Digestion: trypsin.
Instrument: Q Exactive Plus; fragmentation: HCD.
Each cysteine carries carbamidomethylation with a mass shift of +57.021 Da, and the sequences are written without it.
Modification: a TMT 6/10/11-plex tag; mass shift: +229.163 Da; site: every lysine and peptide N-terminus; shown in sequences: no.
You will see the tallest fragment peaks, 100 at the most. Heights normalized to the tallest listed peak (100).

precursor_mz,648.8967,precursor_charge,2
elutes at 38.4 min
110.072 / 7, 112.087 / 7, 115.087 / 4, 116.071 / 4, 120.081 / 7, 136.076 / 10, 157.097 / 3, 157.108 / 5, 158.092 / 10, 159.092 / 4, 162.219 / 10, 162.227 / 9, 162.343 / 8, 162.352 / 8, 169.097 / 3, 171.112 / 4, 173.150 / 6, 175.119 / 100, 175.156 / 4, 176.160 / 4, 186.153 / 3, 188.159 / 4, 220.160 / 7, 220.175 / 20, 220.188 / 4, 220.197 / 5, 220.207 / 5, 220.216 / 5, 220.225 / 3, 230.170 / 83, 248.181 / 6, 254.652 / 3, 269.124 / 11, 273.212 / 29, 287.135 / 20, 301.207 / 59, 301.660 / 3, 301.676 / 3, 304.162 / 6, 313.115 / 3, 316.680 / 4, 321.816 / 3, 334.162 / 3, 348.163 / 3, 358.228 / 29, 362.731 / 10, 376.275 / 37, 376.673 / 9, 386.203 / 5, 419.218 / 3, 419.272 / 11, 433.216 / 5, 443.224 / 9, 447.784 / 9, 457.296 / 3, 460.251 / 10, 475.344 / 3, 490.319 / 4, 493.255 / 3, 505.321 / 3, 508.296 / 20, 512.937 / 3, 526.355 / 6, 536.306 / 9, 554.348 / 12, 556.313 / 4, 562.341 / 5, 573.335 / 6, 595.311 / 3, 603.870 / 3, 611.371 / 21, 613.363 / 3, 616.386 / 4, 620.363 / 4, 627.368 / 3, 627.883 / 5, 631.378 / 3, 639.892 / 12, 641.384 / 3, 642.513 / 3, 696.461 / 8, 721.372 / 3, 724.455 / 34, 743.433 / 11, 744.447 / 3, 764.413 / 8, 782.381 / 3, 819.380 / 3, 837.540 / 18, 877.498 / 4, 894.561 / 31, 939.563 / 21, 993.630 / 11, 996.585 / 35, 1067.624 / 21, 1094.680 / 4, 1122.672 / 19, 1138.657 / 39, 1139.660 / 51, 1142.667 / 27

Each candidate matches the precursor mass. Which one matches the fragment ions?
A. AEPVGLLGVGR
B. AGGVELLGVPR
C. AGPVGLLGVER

Choice C (AGPVGLLGVER). Tally of matched b and y ions: 4 for A, 6 for B and 15 for C.

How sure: 0.99
Fragment ions:
m/z 175.119: y1
m/z 230.170: cleaved tag
m/z 301.207: b1
m/z 996.585: y10
m/z 724.455: b6
m/z 894.561: b8
m/z 273.212: a1
m/z 358.228: b2
m/z 611.371: b5
m/z 939.563: y9
m/z 287.135: y2-NH3
m/z 1122.672: b10
m/z 837.540: b7
m/z 554.348: b4
m/z 639.892: prec-H2O^2+
m/z 993.630: b9
m/z 158.092: y1-NH3
m/z 460.251: y4
m/z 443.224: y4-NH3
m/z 696.461: a6
m/z 112.087: immonium R-NH3
m/z 573.335: y5
m/z 526.355: a4
m/z 304.162: y2
m/z 386.203: y3-NH3
m/z 157.108: y1-H2O
m/z 171.112: GL internal
m/z 556.313: y5-NH3
m/z 1094.680: a10
m/z 157.097: VG internal